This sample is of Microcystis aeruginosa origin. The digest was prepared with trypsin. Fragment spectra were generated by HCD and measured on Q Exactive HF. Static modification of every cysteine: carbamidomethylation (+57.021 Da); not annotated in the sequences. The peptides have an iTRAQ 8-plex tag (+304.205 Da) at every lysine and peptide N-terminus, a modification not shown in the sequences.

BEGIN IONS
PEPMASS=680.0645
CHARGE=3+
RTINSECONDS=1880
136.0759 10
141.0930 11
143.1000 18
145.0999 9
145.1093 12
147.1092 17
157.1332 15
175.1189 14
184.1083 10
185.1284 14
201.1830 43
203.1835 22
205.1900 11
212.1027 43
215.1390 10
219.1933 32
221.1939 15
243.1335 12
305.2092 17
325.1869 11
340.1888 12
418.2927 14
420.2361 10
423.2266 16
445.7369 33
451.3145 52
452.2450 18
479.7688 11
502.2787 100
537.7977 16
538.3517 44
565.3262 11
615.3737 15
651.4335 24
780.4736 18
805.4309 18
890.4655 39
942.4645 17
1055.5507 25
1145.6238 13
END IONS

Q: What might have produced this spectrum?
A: M[Oxidation]LNPNLAAIELSK, very strong

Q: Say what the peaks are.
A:
whole tag: 305.2092
int. LNP: 325.1869
y1: 451.3145
b1: 452.2450
y2: 538.3517
b2: 565.3262
b3-CH4SO: 615.3737
y3: 651.4335
y4: 780.4736
b5: 890.4655
b8: 1145.6238

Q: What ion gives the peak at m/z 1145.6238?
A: The m/z 1145.6238 peak is b8, meaning the first 8 residues (MLNPNLAA), charge 1+.

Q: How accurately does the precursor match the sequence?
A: Theory gives m/z 680.0657; the error is then -1.8 ppm.

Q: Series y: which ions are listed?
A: y1, y2, y3 and y4.

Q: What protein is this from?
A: Molybdopterin biosynthesis protein (moeB, B0JLR4), residues 1 to 13.